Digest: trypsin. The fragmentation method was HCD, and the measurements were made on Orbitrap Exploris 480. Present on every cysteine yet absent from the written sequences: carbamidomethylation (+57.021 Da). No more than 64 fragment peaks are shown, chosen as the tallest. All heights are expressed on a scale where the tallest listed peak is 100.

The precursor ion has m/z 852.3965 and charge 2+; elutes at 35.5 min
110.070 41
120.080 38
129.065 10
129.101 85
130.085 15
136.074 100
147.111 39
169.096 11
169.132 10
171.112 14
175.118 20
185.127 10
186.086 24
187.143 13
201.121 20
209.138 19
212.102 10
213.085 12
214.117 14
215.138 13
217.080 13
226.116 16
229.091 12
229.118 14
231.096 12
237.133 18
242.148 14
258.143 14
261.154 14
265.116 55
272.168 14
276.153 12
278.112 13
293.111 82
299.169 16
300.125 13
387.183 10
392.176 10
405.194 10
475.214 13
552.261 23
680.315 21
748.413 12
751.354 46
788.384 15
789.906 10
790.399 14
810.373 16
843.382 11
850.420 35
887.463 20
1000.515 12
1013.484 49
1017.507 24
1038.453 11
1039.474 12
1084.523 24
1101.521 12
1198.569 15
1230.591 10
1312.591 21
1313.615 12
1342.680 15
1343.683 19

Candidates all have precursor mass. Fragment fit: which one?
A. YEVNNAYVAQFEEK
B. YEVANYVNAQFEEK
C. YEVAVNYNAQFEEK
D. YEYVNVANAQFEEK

Answer: A, YEVNNAYVAQFEEK. Tally of matched b and y ions: 13 for A, 9 for B, 9 for C and 7 for D.

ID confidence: 99%
Marked peaks: y1 = 147.111, y2 = 276.153, y3 = 405.194, y4 = 552.261, y5 = 680.315, y6 = 751.354, y7 = 850.420, y8 = 1013.484, y9 = 1084.523, y10 = 1198.569, y11 = 1312.591, b2 = 293.111, b3 = 392.176, y1-H2O = 129.101, y1-NH3 = 130.085, y2-H2O = 258.143, y3-H2O = 387.183, a2 = 265.116, p-H2O++ = 843.382, internal VA = 171.112, internal NA = 186.086, internal EV-CO = 201.121, internal VN = 214.117, internal NN = 229.091, internal EV = 229.118, internal VAQ = 299.169, internal NNA = 300.125, Imm-F = 120.080, Imm-Y = 136.074